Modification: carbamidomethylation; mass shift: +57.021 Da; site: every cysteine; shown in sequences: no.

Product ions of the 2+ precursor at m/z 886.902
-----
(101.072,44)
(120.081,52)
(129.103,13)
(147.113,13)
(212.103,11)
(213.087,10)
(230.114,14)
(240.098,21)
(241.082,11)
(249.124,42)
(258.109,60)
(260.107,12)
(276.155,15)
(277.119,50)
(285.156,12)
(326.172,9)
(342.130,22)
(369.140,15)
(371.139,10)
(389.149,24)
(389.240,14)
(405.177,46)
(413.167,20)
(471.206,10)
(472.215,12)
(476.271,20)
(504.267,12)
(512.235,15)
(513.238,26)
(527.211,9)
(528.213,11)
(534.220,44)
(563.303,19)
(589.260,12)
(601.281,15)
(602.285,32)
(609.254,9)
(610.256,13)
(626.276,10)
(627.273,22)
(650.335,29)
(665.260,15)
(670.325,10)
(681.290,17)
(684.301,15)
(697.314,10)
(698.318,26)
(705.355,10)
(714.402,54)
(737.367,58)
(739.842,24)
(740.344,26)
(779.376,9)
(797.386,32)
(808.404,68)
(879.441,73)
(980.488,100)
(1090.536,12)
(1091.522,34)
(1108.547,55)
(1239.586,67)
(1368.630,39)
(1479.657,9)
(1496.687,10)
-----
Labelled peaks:
147.113	y1+ +K
276.155	y2+ +E
389.240	y3+ +L
476.271	y4+ +S
563.303	y5+ +S
650.335	y6+ +S
737.367	y7+ +S
808.404	y8+ +A
879.441	y9+ +A
980.488	y10+ +T
1108.547	y11+ +Q
1239.586	y12+ +M
1368.630	y13+ +E
1496.687	y14+ +Q
277.119	b2+ +FE
405.177	b3+ +Q
534.220	b4+ +E
665.260	b5+ +M
129.103	y1-H2O+
1090.536	y11-H2O+
1091.522	y11-NH3+
739.842	y14-H2O++
249.124	a2+
212.103	int(QT-H2O)
230.114	int(QT)
240.098	int(EQ-H2O)
258.109	int(EQ)
260.107	int(MQ)
371.139	int(QEM-H2O)
389.149	int(QEM)
101.072	Q immonium
120.081	F immonium
740.344	y14-H2O++ 13C
Likeliest peptide: FEQEMQTAASSSSLEK
How sure: 0.99
Mods: none; Calculated monoisotopic mass: 1771.7934 Da; Cleavages seen: 14 of 15; Observed mass: 1771.789 Da; Residues the ladder does not order: F1-E2

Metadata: The proteins were cleaved with trypsin. Measured on Q Exactive HF.